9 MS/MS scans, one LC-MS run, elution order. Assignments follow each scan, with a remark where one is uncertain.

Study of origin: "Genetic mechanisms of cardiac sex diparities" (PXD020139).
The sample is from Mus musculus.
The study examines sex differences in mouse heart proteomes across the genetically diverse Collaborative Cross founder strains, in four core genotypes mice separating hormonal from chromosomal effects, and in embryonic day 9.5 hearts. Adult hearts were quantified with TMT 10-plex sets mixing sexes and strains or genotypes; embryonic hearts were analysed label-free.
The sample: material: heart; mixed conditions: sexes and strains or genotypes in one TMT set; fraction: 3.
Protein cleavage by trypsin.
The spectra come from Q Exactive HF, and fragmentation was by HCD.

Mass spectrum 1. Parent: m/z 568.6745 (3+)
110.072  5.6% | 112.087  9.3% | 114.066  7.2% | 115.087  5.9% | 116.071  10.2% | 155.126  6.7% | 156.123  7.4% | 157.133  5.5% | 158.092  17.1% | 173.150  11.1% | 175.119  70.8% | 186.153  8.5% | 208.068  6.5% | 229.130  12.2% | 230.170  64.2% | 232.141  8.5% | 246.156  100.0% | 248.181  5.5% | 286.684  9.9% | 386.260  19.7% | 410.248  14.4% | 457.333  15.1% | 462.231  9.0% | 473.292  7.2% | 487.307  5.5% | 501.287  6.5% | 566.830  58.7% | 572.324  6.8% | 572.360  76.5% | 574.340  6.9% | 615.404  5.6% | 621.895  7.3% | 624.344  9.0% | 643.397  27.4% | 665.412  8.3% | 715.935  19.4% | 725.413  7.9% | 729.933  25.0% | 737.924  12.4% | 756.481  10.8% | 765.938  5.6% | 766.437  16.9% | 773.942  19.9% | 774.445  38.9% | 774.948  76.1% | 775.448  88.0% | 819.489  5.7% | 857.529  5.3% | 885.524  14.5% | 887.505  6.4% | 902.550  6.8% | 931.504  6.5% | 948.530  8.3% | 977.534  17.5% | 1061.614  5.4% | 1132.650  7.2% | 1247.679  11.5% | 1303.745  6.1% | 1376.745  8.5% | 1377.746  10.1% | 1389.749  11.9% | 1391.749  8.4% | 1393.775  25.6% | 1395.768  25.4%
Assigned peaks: 175.119: y1 | 246.156: y2 | 462.231: y4 | 819.489: y5 | 410.248: y5++ | 948.530: y6 | 1061.614: y7 | 1132.650: y8 | 566.830: y8++ | 1247.679: y9 | 624.344: y9++ | 457.333: b2 | 572.360: b3 | 286.684: b3++ | 643.397: b4 | 756.481: b5 | 885.524: b6 | 621.895: b7++ | 665.412: b8++ | 729.933: b9++ | 158.092: y1-NH3 | 229.130: y2-NH3 | 931.504: y6-NH3 | 615.404: a4 | 857.529: a6 | 473.292: K(+229.16)D internal | 487.307: EK(+229.16) internal | 574.340: EK(+229.16)S internal | 112.087: imm R-NH3 | 230.170: tag ion
Ranking: {"VK(+229.16)DALEK(+229.16)SEAR": "high"}
Error: +2.0 ppm
Share of listed intensity explained: 54%
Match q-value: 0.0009

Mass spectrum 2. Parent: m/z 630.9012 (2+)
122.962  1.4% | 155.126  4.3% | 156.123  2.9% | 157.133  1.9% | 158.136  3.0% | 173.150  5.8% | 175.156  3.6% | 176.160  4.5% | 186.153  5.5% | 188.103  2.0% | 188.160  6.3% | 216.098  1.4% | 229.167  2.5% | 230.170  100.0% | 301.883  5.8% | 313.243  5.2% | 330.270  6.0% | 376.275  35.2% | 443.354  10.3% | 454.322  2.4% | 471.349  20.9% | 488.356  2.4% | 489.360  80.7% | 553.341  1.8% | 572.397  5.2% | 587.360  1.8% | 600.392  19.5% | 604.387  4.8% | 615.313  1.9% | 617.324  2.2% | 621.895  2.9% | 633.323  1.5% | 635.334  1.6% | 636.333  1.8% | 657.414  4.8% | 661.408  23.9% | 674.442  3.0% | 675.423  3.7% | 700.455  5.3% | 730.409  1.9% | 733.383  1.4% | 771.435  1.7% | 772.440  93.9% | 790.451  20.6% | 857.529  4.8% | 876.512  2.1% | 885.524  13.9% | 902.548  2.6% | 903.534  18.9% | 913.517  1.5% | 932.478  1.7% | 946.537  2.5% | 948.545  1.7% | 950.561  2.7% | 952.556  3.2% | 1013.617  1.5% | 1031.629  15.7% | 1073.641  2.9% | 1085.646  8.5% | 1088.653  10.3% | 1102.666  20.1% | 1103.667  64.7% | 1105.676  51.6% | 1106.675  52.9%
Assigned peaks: 376.275: y1 | 489.360: y2 | 604.387: y3 | 661.408: y4 | 790.451: y5 | 903.534: y6 | 471.349: b2 | 600.392: b3 | 657.414: b4 | 772.440: b5 | 885.524: b6 | 587.360: y3-NH3 | 454.322: b2-NH3 | 330.270: a1 | 443.354: a2 | 572.397: a3 | 857.529: a6 | 621.895: precursor-H2O++ | 230.170: tag ion
Ranking: {"K(+229.16)LEGDLK(+229.16)": "very low", "K(+229.16)LEGDIK(+229.16)": "very low", "(+229.16)-KLEGDLK(+229.16)": "very low"}

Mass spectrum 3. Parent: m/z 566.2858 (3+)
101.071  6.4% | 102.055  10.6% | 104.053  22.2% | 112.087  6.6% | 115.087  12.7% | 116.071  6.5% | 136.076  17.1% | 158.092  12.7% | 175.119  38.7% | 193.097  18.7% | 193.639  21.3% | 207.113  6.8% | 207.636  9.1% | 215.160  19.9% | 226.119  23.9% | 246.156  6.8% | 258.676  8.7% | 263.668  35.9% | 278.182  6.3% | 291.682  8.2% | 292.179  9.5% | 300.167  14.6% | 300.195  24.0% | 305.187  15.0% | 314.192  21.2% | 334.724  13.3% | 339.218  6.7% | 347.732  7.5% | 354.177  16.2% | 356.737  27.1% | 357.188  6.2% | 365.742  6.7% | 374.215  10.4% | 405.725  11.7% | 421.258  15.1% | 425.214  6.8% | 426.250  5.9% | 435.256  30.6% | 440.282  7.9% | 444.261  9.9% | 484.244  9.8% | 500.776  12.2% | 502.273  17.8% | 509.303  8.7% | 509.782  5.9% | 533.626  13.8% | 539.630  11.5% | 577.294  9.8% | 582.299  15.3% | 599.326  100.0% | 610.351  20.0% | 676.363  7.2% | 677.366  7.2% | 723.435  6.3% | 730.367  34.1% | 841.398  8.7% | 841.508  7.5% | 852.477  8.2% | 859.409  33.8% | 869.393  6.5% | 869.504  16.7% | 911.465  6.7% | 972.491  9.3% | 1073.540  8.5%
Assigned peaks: 175.119: y1 | 246.156: y2 | 374.215: y3 | 502.273: y4 | 599.326: y5 | 300.167: y5++ | 730.367: y6 | 859.409: y7 | 972.491: y8 | 1073.540: y9 | 193.639: b1++ | 484.244: b6++ | 158.092: y1-NH3 | 357.188: y3-NH3 | 582.299: y5-NH3 | 841.398: y7-H2O | 440.282: b2-NH3 | 263.668: b3-H3PO4++ | 314.192: b4-H3PO4++ | 354.177: b4-H2O++ | 869.504: b6-H3PO4 | 435.256: b6-H3PO4++ | 500.776: b7-H3PO4++ | 677.366: b10-H3PO4++ | 533.626: precursor-H3PO4+++ | 226.119: PQ internal | 425.214: PQQA internal | 101.071: imm Q | 102.055: imm E | 104.053: imm M | 112.087: imm R-NH3
Ranking: {"(+229.16)-RAS(+79.97)TIEMPQQAR": "high"}
Error: +1.5 ppm
Share of listed intensity explained: 62%
From protein: Phospholamban (Pln, P61014)

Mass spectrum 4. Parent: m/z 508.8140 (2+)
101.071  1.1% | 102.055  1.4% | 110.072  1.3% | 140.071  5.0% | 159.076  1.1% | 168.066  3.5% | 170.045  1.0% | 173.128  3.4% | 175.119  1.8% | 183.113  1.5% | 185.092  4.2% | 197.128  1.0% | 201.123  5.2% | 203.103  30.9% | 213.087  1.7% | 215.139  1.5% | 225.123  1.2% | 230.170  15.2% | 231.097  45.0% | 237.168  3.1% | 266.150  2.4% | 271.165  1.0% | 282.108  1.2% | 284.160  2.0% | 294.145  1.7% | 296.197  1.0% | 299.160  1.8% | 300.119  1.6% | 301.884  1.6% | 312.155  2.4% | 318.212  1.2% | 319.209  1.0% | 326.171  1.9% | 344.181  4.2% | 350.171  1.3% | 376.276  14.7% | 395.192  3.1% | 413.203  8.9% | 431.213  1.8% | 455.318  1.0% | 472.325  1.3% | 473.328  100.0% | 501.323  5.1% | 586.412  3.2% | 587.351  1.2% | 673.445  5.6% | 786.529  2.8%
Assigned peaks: 376.276: y1 | 473.328: y2 | 586.412: y3 | 673.445: y4 | 786.529: y5 | 231.097: b2 | 344.181: b3 | 431.213: b4 | 455.318: y2-H2O | 213.087: b2-H2O | 326.171: b3-H2O | 413.203: b4-H2O | 203.103: a2 | 173.128: LS-CO internal | 183.113: LS-H2O internal | 201.123: LS internal | 102.055: imm E | 230.170: tag ion
Ranking: {"TELSIPK(+229.16)": "high"}
Error: +1.8 ppm
Share of listed intensity explained: 81%
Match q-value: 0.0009
From protein: Titin (Ttn, A2ASS6)

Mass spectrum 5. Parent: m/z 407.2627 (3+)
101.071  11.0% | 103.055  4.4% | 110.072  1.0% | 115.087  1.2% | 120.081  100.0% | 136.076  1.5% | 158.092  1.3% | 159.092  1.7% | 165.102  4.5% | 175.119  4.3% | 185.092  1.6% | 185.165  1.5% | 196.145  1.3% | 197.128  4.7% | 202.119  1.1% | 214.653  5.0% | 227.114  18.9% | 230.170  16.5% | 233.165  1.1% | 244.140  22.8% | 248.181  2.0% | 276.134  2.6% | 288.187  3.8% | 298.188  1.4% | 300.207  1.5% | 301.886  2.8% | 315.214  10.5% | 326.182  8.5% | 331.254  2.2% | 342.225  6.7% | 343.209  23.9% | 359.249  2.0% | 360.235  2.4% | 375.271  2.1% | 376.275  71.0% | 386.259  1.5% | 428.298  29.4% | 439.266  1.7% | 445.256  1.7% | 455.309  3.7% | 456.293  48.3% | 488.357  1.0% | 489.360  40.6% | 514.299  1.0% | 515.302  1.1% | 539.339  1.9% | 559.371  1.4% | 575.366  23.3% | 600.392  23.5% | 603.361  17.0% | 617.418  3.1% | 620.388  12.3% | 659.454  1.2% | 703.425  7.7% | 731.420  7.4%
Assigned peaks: 376.275: y1 | 489.360: y2 | 617.418: y3 | 244.140: b2 | 343.209: b3 | 456.293: b4 | 603.361: b5 | 731.420: b6 | 359.249: y1-NH3 | 600.392: y3-NH3 | 227.114: b2-NH3 | 326.182: b3-NH3 | 439.266: b4-NH3 | 315.214: a3 | 428.298: a4 | 575.366: a5 | 703.425: a6 | 276.134: FQ internal | 101.071: imm Q | 120.081: imm F | 230.170: tag ion
Ranking: {"SRVIFQLK(+229.16)": "high"}
Error: +0.9 ppm
Share of listed intensity explained: 85%
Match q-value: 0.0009

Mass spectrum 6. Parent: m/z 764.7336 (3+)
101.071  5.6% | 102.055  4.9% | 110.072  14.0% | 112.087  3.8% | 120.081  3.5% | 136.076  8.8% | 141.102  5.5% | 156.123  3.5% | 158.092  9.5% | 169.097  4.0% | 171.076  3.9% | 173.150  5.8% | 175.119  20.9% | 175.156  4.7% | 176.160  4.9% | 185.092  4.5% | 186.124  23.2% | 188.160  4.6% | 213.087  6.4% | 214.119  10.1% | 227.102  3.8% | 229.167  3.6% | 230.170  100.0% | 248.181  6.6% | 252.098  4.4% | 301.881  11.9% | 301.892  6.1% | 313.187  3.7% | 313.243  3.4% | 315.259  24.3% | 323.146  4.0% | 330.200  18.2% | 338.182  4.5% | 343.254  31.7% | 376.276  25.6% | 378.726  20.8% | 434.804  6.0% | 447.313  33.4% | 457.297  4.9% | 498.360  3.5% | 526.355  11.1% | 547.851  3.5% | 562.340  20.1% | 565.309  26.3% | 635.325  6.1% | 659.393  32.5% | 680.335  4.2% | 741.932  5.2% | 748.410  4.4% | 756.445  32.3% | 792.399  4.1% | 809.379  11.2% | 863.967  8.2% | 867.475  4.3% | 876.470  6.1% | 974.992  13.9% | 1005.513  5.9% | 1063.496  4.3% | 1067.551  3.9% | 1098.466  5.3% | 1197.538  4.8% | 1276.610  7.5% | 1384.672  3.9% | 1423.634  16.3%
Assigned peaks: 376.276: y1 | 447.313: y2 | 562.340: y3 | 659.393: y4 | 330.200: y4++ | 756.445: y5 | 378.726: y5++ | 214.119: b2 | 313.187: b3 | 635.325: b6 | 748.410: b7 | 876.470: b8 | 1005.513: b9 | 867.475: y6-H2O | 1276.610: b12-H2O | 186.124: a2 | 323.146: GQH internal | 101.071: imm Q | 102.055: imm E | 110.072: imm H | 230.170: tag ion
Ranking: {"NVVGQHLQEMGTIEPPDAK(+229.16)": "high"}
Error: +0.3 ppm
Share of listed intensity explained: 53%
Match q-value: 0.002
From protein: SUN domain-containing protein 1 (Sun1, Q9D666)

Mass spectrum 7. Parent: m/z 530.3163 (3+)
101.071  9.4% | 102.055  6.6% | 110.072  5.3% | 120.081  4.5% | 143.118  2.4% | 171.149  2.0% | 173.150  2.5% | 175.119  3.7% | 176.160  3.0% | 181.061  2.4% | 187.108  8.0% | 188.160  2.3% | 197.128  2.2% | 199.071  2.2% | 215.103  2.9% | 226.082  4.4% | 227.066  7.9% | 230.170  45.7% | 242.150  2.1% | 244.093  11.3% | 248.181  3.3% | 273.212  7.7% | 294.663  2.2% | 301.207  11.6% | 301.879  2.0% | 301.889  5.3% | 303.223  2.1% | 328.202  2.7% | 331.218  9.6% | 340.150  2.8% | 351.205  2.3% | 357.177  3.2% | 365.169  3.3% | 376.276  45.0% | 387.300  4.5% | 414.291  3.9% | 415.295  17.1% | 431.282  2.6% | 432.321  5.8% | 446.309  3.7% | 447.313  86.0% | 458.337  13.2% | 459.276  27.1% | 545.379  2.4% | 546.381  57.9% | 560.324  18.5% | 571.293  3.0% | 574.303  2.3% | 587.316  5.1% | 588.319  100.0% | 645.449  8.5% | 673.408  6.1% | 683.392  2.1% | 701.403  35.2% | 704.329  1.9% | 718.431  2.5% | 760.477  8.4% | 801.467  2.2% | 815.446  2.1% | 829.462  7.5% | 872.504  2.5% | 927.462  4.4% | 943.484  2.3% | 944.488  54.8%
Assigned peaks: 376.276: y1 | 447.313: y2 | 546.381: y3 | 645.449: y4 | 760.477: y5 | 331.218: b1 | 459.276: b2 | 588.319: b3 | 701.403: b4 | 829.462: b5 | 944.488: b6 | 571.293: b3-NH3 | 683.392: b4-H2O | 927.462: b6-NH3 | 303.223: a1 | 431.282: a2 | 560.324: a3 | 673.408: a4 | 801.467: a5 | 187.108: DV-CO internal | 215.103: DV internal | 242.150: LQ internal | 244.093: QD internal | 357.177: LQD internal | 101.071: imm Q | 102.055: imm E | 230.170: tag ion
Ranking: {"(+229.16)-TQELQDVVAK(+229.16)": "high"}
Error: +2.1 ppm
Share of listed intensity explained: 78%
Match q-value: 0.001
From protein: Titin (Ttn, A2ASS6)
Termini: one end was not made by the enzyme

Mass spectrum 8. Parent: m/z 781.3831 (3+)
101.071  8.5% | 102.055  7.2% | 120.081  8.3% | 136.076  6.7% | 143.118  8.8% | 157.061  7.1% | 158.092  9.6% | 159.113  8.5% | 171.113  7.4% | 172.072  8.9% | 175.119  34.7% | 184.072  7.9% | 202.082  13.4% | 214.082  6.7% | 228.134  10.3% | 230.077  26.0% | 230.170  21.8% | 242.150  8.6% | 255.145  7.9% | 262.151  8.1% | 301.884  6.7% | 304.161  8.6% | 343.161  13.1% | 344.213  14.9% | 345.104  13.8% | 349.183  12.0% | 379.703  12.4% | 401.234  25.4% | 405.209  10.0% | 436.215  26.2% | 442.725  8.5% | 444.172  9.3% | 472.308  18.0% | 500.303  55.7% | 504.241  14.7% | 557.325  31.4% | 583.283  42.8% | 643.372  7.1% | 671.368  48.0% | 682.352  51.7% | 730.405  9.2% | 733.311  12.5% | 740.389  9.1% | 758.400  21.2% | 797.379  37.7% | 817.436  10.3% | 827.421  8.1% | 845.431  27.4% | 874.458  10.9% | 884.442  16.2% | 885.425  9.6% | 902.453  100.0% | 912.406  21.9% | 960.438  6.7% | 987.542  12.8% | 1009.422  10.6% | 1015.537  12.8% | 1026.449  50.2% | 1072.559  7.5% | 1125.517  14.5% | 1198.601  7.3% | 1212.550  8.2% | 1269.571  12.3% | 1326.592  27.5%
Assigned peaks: 175.119: y1 | 262.151: y2 | 349.183: y3 | 436.215: y4 | 583.283: y5 | 682.352: y6 | 797.379: y7 | 912.406: y8 | 1026.449: y9 | 1125.517: y10 | 1212.550: y11 | 1269.571: y12 | 1326.592: y13 | 344.213: b1 | 401.234: b2 | 500.303: b3 | 557.325: b4 | 671.368: b5 | 758.400: b6 | 845.431: b7 | 902.453: b8 | 1015.537: b9 | 1072.559: b10 | 158.092: y1-NH3 | 1009.422: y9-NH3 | 740.389: b6-H2O | 827.421: b7-H2O | 884.442: b8-H2O | 885.425: b8-NH3 | 1198.601: b12-H2O | 472.308: a3 | 643.372: a5 | 730.405: a6 | 817.436: a7 | 874.458: a8 | 987.542: a9 | 143.118: GL-CO internal | 171.113: GL internal | 172.072: GN internal | 184.072: NS-H2O internal | 202.082: NS internal | 228.134: GLG internal | 230.077: ND internal | 345.104: NDD internal | 444.172: VNDD internal | 120.081: imm F | 230.170: tag ion
Ranking: {"(+229.16)-NGVGNSSGLGGSVNDDVFSSSR picked at isotope +1": "high"}
Share of listed intensity explained: 86%
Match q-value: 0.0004
From protein: Desmoplakin (Dsp, E9Q557)

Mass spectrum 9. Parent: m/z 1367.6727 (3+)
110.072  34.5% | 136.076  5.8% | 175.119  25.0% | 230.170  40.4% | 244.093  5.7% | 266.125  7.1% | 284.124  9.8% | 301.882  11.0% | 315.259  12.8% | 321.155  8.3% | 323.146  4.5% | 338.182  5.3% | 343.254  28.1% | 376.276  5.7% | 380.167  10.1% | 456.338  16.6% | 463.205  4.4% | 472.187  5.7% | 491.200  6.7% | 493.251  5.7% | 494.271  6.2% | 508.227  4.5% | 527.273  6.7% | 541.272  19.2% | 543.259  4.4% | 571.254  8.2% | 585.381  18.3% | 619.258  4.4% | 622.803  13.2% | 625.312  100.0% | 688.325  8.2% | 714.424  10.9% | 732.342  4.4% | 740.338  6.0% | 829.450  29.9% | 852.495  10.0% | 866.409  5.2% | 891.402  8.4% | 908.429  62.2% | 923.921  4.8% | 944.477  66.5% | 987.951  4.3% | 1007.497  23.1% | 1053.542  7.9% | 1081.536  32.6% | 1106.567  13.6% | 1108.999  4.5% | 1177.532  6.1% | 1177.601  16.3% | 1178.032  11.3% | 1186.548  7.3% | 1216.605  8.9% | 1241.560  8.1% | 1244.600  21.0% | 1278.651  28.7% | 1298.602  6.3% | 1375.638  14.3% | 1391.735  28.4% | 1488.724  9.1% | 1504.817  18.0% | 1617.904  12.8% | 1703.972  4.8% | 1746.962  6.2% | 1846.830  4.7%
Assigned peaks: 175.119: y1 | 338.182: y2 | 494.271: y4 | 625.312: y5 | 740.338: y6 | 908.429: y8 | 1007.497: y9 | 1106.567: y10 | 1177.601: y11 | 1278.651: y12 | 1391.735: y13 | 1504.817: y14 | 1617.904: y15 | 343.254: b1 | 456.338: b2 | 585.381: b3 | 714.424: b4 | 829.450: b5 | 944.477: b6 | 1081.536: b7 | 541.272: b7++ | 1244.600: b8 | 622.803: b8++ | 1375.638: b9 | 688.325: b9++ | 1488.724: b10 | 866.409: b12++ | 1846.830: b13 | 923.921: b13++ | 987.951: b14++ | 1108.999: b17++ | 1177.532: b18++ | 1298.602: b20++ | 321.155: y2-NH3 | 891.402: y8-NH3 | 315.259: a1 | 1053.542: a7 | 1216.605: a8 | 244.093: NE internal | 284.124: PAD internal | 380.167: QGGH internal | 472.187: PADMG internal | 571.254: PADMGV internal | 110.072: imm H | 136.076: imm Y | 230.170: tag ion | 1178.032: b18++ 13C
Ranking: {"(+229.16)-LLEEDDHYMINEDQQGGHQ(+0.98)LIITAVVPADMGVYR picked at isotope +1": "medium", "(+229.16)-LLEEDDHYMINEDQQGGHQLIITAVVPADMGVYR picked at isotope +2": "very low"}
Deamidation and a 13C precursor both add about 1 Da.
From protein: Obscurin (Obscn, A2AAJ9)